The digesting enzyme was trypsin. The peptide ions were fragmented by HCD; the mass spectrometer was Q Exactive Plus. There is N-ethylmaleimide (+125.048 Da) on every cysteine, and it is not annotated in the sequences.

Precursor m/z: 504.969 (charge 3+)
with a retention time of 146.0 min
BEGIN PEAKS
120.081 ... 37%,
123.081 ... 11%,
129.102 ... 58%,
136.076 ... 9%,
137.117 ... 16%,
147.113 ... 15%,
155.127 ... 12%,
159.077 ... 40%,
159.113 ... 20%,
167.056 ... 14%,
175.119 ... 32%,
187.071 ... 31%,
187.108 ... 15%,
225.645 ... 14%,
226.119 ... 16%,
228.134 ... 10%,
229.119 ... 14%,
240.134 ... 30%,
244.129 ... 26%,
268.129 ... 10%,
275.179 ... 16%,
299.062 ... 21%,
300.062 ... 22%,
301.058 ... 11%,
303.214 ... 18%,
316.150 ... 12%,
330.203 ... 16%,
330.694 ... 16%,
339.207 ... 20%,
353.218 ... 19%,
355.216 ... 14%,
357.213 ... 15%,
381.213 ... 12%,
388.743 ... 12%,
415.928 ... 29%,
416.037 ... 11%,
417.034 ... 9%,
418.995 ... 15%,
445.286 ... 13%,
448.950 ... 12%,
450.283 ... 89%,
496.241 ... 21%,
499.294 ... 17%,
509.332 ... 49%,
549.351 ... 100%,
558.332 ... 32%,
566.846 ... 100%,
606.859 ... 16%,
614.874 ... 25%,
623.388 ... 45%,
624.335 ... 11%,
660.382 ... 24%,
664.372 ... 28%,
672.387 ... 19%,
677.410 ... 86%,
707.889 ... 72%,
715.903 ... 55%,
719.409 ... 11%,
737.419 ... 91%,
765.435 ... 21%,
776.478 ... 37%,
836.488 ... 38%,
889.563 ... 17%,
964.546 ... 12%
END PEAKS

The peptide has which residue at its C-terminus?
Arginine (R).

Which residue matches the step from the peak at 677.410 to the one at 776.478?
The two peaks differ by 99.068; this matches valine (V), residue mass 99.068.

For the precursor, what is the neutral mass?
The expression (m/z − 1.00728) × 3 evaluates to 1511.885 Da.

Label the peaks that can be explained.
y1+ +R 175.119
y2+ +K 303.214
y3+ +F 450.283
y3++ 225.645
y4+ +V 549.351
y4++ 275.179
y5+ +Q 677.410
y5++ 339.207
y6+ +V 776.478
y6++ 388.743
y7+ +I 889.563
y7++ 445.286
y8++ +K 509.332
y9++ +D 566.846
y10++ +L 623.388
y10+++ 415.928
y11+++ +V 448.950
b3+ +[Gln->pyro-Glu]-QGV 268.129
b4+ +L 381.213
b5+ +D 496.241
b6+ +K 624.335
b7+ +I 737.419
b8+ +V 836.488
b9+ +Q 964.546
y5-NH3+ 660.382
y5-NH3++ 330.694
y9-NH3++ 558.332
y10-NH3++ 614.874
b7-H2O+ 719.409
a3+ 240.134
a4+ 353.218
p-NH3+++ 499.294
VQ internal 228.134
LD internal 229.119
DK internal 244.129
LDK internal 357.213
imm F 120.081

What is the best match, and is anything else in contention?
[Gln->pyro-Glu]-QGVLDKIVQVFKR (confidence 99%)